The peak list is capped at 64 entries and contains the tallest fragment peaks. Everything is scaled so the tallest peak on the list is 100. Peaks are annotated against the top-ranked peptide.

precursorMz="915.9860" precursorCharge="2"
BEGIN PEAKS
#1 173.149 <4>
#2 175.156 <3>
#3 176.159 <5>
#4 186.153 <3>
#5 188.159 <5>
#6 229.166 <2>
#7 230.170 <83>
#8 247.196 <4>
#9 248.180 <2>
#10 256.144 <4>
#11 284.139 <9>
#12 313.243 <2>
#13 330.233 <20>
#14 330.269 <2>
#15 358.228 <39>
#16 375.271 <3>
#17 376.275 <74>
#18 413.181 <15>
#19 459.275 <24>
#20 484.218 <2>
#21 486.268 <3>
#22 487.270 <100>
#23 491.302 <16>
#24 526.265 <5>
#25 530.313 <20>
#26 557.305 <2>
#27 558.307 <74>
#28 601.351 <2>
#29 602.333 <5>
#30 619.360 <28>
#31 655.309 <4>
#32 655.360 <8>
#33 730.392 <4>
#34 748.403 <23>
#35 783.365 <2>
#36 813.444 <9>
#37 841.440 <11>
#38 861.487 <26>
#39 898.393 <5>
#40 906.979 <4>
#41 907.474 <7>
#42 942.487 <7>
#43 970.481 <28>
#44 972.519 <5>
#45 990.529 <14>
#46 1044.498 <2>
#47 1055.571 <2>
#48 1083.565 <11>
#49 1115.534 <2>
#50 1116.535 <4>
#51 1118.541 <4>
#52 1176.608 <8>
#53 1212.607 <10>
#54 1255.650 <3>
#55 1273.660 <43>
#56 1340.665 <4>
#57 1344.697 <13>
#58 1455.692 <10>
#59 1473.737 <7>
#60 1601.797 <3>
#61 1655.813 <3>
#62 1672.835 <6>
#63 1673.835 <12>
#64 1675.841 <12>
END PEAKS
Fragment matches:
- y1 +K[TMT6plex], 376.275
- y2 +D, 491.302
- y3 +Q, 619.360
- y4 +E, 748.403
- y5 +L, 861.487
- y6 +E, 990.529
- y7 +W, 1176.608
- y8 +P, 1273.660
- y9 +A, 1344.697
- y10 +E, 1473.737
- b1 +[TMT6plex]-Q, 358.228
- b2 +E, 487.270
- b3 +A, 558.307
- b4 +P, 655.360
- b5 +W, 841.440
- b6 +E, 970.481
- b7 +L, 1083.565
- b8 +E, 1212.607
- b9 +Q, 1340.665
- b10 +D, 1455.692
- y3-H2O, 601.351
- y3-NH3, 602.333
- y4-H2O, 730.392
- y6-H2O, 972.519
- y8-H2O, 1255.650
- a1, 330.233
- a2, 459.275
- a3, 530.313
- a5, 813.444
- a6, 942.487
- a7, 1055.571
- p-H2O++, 906.979
- p-NH3++, 907.474
- internal PW-CO, 256.144
- internal PW, 284.139
- internal PWE, 413.181
- internal EAPW, 484.218
- internal PWEL, 526.265
- internal PWELE, 655.309
- internal PWELEQ, 783.365
- tag ion, 230.170
Best hit: [TMT6plex]-QEAPWELEQDK[TMT6plex], 0.99
Molecular formula: C76[13C]8H129N17[15N]2O26
Theoretical neutral mass: 1829.9565 Da
Intensity explained: 89%
Backbone bonds with an ion: 10 of 10
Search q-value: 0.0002
From protein: ABC-type glutathione-S-conjugate transporter (MRP, Q7KTC0)
Measured neutral mass: 1829.957 Da

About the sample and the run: Taxon: Drosophila melanogaster. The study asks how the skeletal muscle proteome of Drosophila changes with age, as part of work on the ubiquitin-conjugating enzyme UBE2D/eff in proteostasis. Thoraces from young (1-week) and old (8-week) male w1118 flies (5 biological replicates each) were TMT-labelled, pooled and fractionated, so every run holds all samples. Digestion of the proteins employed trypsin. Acquisition details: instrument Orbitrap Fusion, fragmentation HCD.